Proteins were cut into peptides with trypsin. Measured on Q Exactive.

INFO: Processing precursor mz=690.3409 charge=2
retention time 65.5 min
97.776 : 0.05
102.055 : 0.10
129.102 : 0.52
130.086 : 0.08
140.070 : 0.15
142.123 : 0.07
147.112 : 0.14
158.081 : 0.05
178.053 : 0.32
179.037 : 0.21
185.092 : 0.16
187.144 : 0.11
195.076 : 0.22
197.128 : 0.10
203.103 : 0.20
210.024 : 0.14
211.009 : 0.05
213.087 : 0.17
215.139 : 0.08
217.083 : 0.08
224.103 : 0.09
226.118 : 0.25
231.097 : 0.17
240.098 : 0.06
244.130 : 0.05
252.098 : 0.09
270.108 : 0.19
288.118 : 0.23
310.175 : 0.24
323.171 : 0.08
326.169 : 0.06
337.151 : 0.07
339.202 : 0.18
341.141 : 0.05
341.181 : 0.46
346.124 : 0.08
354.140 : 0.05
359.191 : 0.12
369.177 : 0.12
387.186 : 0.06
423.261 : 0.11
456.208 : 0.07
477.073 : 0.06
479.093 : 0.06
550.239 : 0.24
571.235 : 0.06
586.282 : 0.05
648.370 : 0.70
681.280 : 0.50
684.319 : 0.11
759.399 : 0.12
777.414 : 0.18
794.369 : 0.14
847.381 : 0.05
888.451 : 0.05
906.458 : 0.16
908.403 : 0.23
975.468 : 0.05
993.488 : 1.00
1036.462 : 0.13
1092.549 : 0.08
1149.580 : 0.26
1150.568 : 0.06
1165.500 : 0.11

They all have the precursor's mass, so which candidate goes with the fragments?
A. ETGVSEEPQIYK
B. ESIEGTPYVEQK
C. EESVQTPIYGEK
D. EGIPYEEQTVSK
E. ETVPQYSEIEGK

Final answer: A, ETGVSEEPQIYK. A count of matched b and y ions gives 12 for A, 2 for B, 2 for C, 1 for D and 3 for E.

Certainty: 99%
Peak assignments: 102.06 a1; 129.10 y1-H2O; 130.09 y1-NH3; 147.11 y1; 203.10 a2; 213.09 b2-H2O; 217.08 internal SE; 226.12 internal PQ; 231.10 b2; 244.13 internal GVS; 270.11 b3-H2O; 288.12 b3; 310.18 y2; 339.20 internal PQI; 346.12 internal SEE; 359.19 a4; 369.18 b4-H2O; 387.19 b4; 423.26 y3; 456.21 b5-H2O; 648.37 y5; 759.40 y6-H2O; 777.41 y6; 888.45 y7-H2O; 906.46 y7; 975.47 y8-H2O; 993.49 y8; 1092.55 y9; 1149.58 y10
Probably mixed in: LTEQNIMSC(+57.02)QR (2+), giving 215.14 b2; 550.24 y4; 586.28 b5; 681.28 y5; 908.40 y7; 1036.46 y8; 1165.50 y9